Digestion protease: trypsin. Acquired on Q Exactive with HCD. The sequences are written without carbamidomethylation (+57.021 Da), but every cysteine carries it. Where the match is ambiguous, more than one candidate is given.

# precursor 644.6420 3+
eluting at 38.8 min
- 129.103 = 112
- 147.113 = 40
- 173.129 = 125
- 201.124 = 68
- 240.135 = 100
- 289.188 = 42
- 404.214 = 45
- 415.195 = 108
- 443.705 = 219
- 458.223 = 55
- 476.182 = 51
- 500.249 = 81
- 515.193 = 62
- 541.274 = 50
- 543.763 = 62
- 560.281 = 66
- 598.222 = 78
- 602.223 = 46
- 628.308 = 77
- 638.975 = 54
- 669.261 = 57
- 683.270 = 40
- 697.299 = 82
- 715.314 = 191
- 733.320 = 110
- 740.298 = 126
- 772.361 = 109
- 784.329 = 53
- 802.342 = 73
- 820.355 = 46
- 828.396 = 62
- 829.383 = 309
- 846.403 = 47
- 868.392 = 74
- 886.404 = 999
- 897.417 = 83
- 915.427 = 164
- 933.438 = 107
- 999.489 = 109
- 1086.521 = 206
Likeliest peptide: EKCDSIISIGGGSSHDAAK
Probability correct: 0.99
Chemical formula: C78H130N24O31S; Precursor error: -0.7 ppm; Share of listed intensity explained: 81%; Bond coverage: 11 of 18; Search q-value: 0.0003; Residues the ladder does not order: E1-I6, G12-S13
Explained peaks:
129.103  y1-H2O
147.113  y1
201.124  y2-NH3
240.135  b2-H2O
289.188  y3
404.214  y4
415.195  y9^2+
443.705  y10^2+
476.182  internal CDSI
500.249  y11^2+
515.193  b4-H2O
541.274  y5
543.763  y12^2+
602.223  b5-H2O
628.308  y6
638.975  parent-NH3^3+
715.314  b6-H2O
733.320  b6
772.361  y8
828.396  b7-H2O
829.383  y9
846.403  b7
868.392  y10-H2O
886.404  y10
915.427  b8-H2O
933.438  b8
999.489  y11
1086.521  y12